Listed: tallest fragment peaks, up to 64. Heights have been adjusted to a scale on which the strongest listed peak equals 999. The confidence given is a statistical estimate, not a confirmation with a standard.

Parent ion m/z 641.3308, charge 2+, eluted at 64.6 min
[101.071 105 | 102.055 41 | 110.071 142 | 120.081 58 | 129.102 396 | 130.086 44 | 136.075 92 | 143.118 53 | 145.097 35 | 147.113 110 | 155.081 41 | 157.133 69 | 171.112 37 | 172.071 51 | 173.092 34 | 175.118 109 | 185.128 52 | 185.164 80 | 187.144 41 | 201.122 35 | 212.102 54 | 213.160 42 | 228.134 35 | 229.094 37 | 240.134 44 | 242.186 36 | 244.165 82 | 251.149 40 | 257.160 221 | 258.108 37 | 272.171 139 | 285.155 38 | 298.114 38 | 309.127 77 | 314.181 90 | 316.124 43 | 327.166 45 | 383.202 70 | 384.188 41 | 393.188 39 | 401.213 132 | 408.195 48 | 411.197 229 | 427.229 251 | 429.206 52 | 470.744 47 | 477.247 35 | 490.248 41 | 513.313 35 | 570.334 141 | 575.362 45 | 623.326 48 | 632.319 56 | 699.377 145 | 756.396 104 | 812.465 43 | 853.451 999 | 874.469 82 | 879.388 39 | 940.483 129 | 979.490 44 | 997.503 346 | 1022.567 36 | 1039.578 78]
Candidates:
1. GGGLGSPGEGGALPR [secure]
Mass error: -0.2 ppm
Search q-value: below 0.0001
Protein match: Cytoplasmic tRNA 2-thiolation protein 1 (CTU1, Q7Z7A3)
Protein positions: 195-209
Precursor neutral mass: 1280.647 Da
Order taken from the database: G11-L13
Ions assigned: y1 (175.118), y2 (272.171), y5 (513.313), y6 (570.334), y7 (699.377), y8 (756.396), y9 (853.451), y9(2+) (427.229), y10 (940.483), y10(2+) (470.744), y11 (997.503), b3 (172.071), b4 (285.155), b6 (429.206), y11-18 (979.490), y11-18(2+) (490.248), b6-18 (411.197), b12-18 (879.388), a4 (257.160), a6 (401.213), prec-18(2+) (632.319), internal GL-28 (143.118), internal PG (155.081), internal AL-28 (157.133), internal GL (171.112), internal AL (185.128), internal GGL (228.134), immonium E (102.055)

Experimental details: Species in the dataset: Homo sapiens and Mus musculus. Digestion was done with trypsin. Data acquired on Q Exactive.